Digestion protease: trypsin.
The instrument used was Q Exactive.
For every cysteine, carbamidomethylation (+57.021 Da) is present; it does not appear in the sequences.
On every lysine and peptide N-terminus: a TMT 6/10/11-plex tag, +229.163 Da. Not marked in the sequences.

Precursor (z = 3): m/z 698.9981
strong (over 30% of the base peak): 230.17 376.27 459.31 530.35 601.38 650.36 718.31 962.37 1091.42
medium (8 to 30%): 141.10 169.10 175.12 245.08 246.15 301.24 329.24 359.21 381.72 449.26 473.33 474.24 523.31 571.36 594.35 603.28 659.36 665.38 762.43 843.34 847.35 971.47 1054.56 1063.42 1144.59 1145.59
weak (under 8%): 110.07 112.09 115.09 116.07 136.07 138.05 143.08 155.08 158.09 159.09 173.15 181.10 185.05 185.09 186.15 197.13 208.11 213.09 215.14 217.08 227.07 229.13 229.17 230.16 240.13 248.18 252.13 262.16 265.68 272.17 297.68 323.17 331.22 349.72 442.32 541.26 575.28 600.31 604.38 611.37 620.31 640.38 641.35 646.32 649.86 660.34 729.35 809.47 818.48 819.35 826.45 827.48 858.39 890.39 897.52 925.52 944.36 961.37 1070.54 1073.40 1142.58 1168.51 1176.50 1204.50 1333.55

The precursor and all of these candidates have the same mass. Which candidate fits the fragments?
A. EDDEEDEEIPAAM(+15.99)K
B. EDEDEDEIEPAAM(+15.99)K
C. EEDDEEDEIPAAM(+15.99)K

Candidate B.

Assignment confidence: almost certain, 99%
Peak assignments: 376.27 is y1+, 523.31 is y2+, 262.16 is y2++, 594.35 is y3+, 297.68 is y3++, 665.38 is y4+, 762.43 is y5+, 381.72 is y5++, 359.21 is b1+, 474.24 is b2+, 603.28 is b3+, 718.31 is b4+, 847.35 is b5+, 962.37 is b6+, 1091.42 is b7+, 1204.50 is b8+, 1333.55 is b9+, 459.31 is y2-CH4SO+, 230.16 is y2-CH4SO++, 530.35 is y3-CH4SO+, 265.68 is y3-CH4SO++, 601.38 is y4-CH4SO+, 349.72 is y5-CH4SO++, 827.48 is y6-CH4SO+, 944.36 is b6-H2O+, 1073.40 is b7-H2O+, 331.22 is a1+, 575.28 is a3+, 819.35 is a5+, 1063.42 is a7+, 1176.50 is a8+, 240.13 is internal PAA, 230.17 is whole tag